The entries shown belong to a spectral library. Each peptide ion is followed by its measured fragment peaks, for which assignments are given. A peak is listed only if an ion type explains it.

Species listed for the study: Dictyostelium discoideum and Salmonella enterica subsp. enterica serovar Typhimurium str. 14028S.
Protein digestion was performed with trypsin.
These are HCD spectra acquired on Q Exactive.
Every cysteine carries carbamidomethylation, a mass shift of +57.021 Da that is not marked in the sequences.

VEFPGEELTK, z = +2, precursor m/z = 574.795
m/z 102.055, intensity 7, label Imm-E;
m/z 120.081, intensity 60, label Imm-F;
m/z 129.102, intensity 13, label y1-18;
m/z 130.086, intensity 3, label y1-17;
m/z 147.112, intensity 13, label y1;
m/z 197.128, intensity 3, label int(LT-18);
m/z 201.122, intensity 71, label a2;
m/z 215.138, intensity 3, label int(LT);
m/z 217.133, intensity 3, label int(FP-28);
m/z 229.117, intensity 100, label b2;
m/z 243.133, intensity 3, label int(EL);
m/z 245.129, intensity 2, label int(FP);
m/z 248.159, intensity 7, label y2;
m/z 284.123, intensity 7, label int(PGE);
m/z 361.241, intensity 3, label y3;
m/z 387.203, intensity 58, label y7^2+;
m/z 413.165, intensity 12, label int(PGEE);
m/z 460.737, intensity 17, label y8^2+;
m/z 472.277, intensity 2, label y4-18;
m/z 490.282, intensity 8, label y4;
m/z 526.248, intensity 8, label int(PGEEL);
m/z 676.347, intensity 17, label y6;
m/z 773.401, intensity 89, label y7;
m/z 920.471, intensity 44, label y8;
m/z 1049.500, intensity 7, label y9
Confidence in the match: secure

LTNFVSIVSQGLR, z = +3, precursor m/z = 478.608
m/z 120.081, intensity 21, label Imm-F;
m/z 158.092, intensity 4, label y1-17;
m/z 173.128, intensity 7, label int(SI-28);
m/z 175.119, intensity 29, label y1;
m/z 187.144, intensity 6, label a2;
m/z 197.127, intensity 4, label b2-18;
m/z 201.124, intensity 4, label int(SI);
m/z 216.097, intensity 15, label int(TN);
m/z 234.124, intensity 15, label int(NF-28);
m/z 262.116, intensity 7, label int(NF);
m/z 328.194, intensity 4, label y3-17;
m/z 329.180, intensity 6, label b3;
m/z 345.223, intensity 19, label y3;
m/z 456.253, intensity 6, label y4-17;
m/z 473.276, intensity 16, label y4;
m/z 476.245, intensity 6, label b4;
m/z 543.287, intensity 7, label y5-17;
m/z 560.313, intensity 100, label y5;
m/z 659.380, intensity 36, label y6;
m/z 859.490, intensity 17, label y8
Confidence in the match: secure

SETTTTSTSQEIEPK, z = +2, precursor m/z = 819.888
m/z 129.102, intensity 10, label y1-18;
m/z 130.086, intensity 7, label y1-17;
m/z 147.112, intensity 13, label y1;
m/z 175.107, intensity 13, label int(TT-28);
m/z 185.092, intensity 40, label int(TT-18);
m/z 189.086, intensity 41, label a2;
m/z 199.070, intensity 3, label b2-18;
m/z 203.102, intensity 17, label int(TT);
m/z 216.097, intensity 3, label int(SQ);
m/z 217.081, intensity 73, label b2;
m/z 226.155, intensity 12, label y2-18;
m/z 244.165, intensity 100, label y2;
m/z 300.118, intensity 25, label b3-18;
m/z 318.128, intensity 29, label b3;
m/z 355.197, intensity 47, label y3-18;
m/z 373.209, intensity 21, label y3;
m/z 401.165, intensity 34, label b4-18;
m/z 486.294, intensity 15, label y4;
m/z 502.214, intensity 18, label b5-18;
m/z 603.260, intensity 9, label b6-18;
m/z 615.334, intensity 12, label y5;
m/z 743.384, intensity 10, label y6;
m/z 830.422, intensity 29, label y7;
m/z 931.474, intensity 35, label y8;
m/z 1018.502, intensity 64, label y9;
m/z 1119.550, intensity 69, label y10;
m/z 1220.598, intensity 42, label y11;
m/z 1321.636, intensity 19, label y12;
m/z 1422.675, intensity 8, label y13
Confidence in the match: secure